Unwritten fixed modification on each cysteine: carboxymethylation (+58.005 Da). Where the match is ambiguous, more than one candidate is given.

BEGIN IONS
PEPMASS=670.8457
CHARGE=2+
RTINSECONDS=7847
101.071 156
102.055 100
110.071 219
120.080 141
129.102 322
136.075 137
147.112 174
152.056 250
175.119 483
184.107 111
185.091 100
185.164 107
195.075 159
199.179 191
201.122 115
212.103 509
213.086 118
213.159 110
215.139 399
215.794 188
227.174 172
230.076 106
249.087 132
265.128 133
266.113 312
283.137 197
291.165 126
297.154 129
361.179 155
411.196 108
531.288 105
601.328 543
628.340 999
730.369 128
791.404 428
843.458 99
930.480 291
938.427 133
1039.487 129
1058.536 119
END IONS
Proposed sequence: NPAQSLEPNVGSK (firm)
Molecular formula: C56H93N17O21; Theoretical neutral mass: 1339.6732 Da; Matched intensity: 43%; Cleavages seen: 8 of 12; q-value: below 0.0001; Protein match: Family with sequence similarity 171 member B (FAM171B, A0A8I3ZZ76); Residues whose order the peaks leave open: N1-P2, P8-V10, G11-S12
Peak identities: 101.071 [immonium Q], 102.055 [immonium E], 129.102 [y1-H2O], 147.112 [y1], 184.107 [a2], 195.075 [b2-NH3], 212.103 [b2], 265.128 [b3-H2O], 266.113 [b3-NH3], 283.137 [b3], 291.165 [y3], 297.154 [internal-PAQ], 411.196 [b4], 601.328 [y6], 730.369 [y7], 843.458 [y8], 930.480 [y9], 1058.536 [y10]

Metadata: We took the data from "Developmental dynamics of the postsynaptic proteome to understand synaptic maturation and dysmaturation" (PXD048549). Species in the dataset: Callithrix jacchus and Mus musculus. Conditions of this sample: health: normal; time: adult; extract: postsynaptic density fraction. The proteins were cleaved with trypsin. Instrument: Q Exactive HF-X, HCD.